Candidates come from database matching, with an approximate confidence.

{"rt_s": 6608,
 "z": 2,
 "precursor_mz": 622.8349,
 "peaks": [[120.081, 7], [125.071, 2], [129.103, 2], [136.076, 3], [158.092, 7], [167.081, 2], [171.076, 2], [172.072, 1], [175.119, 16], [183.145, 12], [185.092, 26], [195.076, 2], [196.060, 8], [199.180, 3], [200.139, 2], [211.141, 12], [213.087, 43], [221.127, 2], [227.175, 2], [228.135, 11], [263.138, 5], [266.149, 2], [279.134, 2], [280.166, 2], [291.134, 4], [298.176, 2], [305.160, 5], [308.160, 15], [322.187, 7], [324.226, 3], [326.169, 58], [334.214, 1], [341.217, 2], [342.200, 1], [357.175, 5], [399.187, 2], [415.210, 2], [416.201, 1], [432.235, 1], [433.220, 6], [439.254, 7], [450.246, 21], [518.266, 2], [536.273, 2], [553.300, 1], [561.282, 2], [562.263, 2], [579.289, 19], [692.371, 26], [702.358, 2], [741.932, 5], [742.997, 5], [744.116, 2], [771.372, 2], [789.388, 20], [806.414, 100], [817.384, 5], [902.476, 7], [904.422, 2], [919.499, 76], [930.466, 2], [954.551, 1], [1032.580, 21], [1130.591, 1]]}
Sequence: DPLLNLEQFR 99%
PTMs: none
Theoretical neutral mass: 1243.6561 Da
Precursor error: -0.7 ppm
Share of listed intensity explained: 84%
Cleavages seen: 8 of 9
Precursor neutral mass: 1243.655 Da
Order not fixed by the main ion series: D1-P2
Fragment annotation: [(120.081, "Imm-F"), (158.092, "y1-NH3"), (175.119, "y1"), (185.092, "a2"), (195.076, "b2-H2O"), (199.180, "internal LL-CO"), (200.139, "internal LN-CO"), (213.087, "b2"), (227.175, "internal LL"), (228.135, "internal LN"), (298.176, "a3"), (305.160, "y2-NH3"), (308.160, "b3-H2O"), (322.187, "y2"), (324.226, "internal PLL"), (326.169, "b3"), (341.217, "internal LLN"), (357.175, "internal NLE"), (432.235, "y3-H2O"), (433.220, "y3-NH3"), (439.254, "b4"), (450.246, "y3"), (536.273, "b5-NH3"), (553.300, "b5"), (561.282, "y4-H2O"), (562.263, "y4-NH3"), (579.289, "y4"), (692.371, "y5"), (789.388, "y6-NH3"), (806.414, "y6"), (902.476, "y7-NH3"), (919.499, "y7"), (1032.580, "y8")]

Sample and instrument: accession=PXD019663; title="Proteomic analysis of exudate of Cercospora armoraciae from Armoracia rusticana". Species sampled: Cercospora armoraciae. Experimental condition: material: hyphal exudate droplets; medium: potato dextrose agar; time: 20 days growth. The protease used was trypsin. MS instrument: Orbitrap Fusion Lumos.